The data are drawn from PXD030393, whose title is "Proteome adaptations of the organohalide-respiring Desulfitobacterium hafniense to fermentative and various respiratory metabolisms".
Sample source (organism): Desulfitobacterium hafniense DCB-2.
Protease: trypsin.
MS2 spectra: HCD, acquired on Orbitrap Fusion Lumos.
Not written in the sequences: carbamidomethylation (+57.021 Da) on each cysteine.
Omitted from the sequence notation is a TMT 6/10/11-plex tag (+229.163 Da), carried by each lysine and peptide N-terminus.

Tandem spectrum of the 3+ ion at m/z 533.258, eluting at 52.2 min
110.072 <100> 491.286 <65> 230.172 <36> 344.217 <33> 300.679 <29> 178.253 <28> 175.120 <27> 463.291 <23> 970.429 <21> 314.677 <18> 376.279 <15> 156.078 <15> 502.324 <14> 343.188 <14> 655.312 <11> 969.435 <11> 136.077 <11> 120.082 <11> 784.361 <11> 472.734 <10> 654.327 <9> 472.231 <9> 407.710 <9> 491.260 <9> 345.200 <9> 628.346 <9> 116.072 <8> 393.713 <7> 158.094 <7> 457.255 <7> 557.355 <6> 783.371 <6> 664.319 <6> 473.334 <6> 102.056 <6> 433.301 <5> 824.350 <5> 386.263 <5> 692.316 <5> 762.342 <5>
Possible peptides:
1. NFHGEEYSTQ[Deamidated]R 0.75
2. NFHGEEYSTQR selected as M+1 0.05
3. something unlisted 0.20
Neutral mass: 1596.752 Da
Explained peaks, taking the likeliest candidate: 102.06 is immonium E, 110.07 is immonium H, 120.08 is immonium F, 136.08 is immonium Y, 158.09 is y1-NH3, 175.12 is y1, 230.17 is intact tag, 314.68 is b3 2+, 343.19 is b4 2+, 344.22 is b1, 407.71 is b5 2+, 463.29 is a2, 472.23 is b6 2+, 472.73 is b6 2+ iso1, 491.29 is b2, 628.35 is b3, 655.31 is y5, 784.36 is y6, 970.43 is y8